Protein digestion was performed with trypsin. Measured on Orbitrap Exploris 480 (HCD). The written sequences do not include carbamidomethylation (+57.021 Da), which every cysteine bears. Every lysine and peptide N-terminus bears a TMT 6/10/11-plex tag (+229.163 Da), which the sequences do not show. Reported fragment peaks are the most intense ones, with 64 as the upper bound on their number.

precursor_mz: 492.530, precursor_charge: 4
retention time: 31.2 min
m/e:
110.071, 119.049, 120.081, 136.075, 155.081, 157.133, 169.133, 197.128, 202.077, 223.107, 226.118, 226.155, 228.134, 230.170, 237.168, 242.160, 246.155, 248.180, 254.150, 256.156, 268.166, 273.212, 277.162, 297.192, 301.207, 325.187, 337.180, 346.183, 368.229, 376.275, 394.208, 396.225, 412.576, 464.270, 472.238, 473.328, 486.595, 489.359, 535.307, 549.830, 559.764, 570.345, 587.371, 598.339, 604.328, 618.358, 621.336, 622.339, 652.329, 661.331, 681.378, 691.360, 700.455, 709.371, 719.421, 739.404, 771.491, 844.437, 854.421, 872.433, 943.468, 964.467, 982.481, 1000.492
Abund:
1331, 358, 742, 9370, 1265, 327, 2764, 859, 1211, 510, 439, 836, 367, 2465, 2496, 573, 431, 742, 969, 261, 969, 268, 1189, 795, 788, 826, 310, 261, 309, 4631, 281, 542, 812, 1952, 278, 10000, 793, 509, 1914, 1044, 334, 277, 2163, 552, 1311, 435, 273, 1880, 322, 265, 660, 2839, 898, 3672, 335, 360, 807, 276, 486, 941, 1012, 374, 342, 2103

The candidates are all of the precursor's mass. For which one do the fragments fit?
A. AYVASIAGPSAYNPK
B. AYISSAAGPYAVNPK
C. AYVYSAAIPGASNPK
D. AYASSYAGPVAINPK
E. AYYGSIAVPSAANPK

AYASSYAGPVAINPK, candidate D. Count the b and y ions that match: 6 for A, 6 for B, 6 for C, 14 for D and 6 for E.

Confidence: 99%
Interpreted peaks: imm. Y at 136.075, internal-GP at 155.081, internal-PV-28 at 169.133, internal-PV at 197.128, internal-AGP at 226.118, internal-IN at 228.134, cleaved tag at 230.170, y2^2 at 237.168, internal-GPV at 254.150, internal-PVA at 268.166, a1 at 273.212, b1 at 301.207, internal-INP at 325.187, y1 at 376.275, internal-AINP at 396.225, b2 at 464.270, y2 at 473.328, b3 at 535.307, y3-17 at 570.345, y3 at 587.371, b4-18 at 604.328, b4 at 622.339, a5 at 681.378, b5-18 at 691.360, y4 at 700.455, b5 at 709.371, y5 at 771.491, a6 at 844.437, b6-18 at 854.421, b6 at 872.433, b7 at 943.468, b8-18 at 982.481, b8 at 1000.492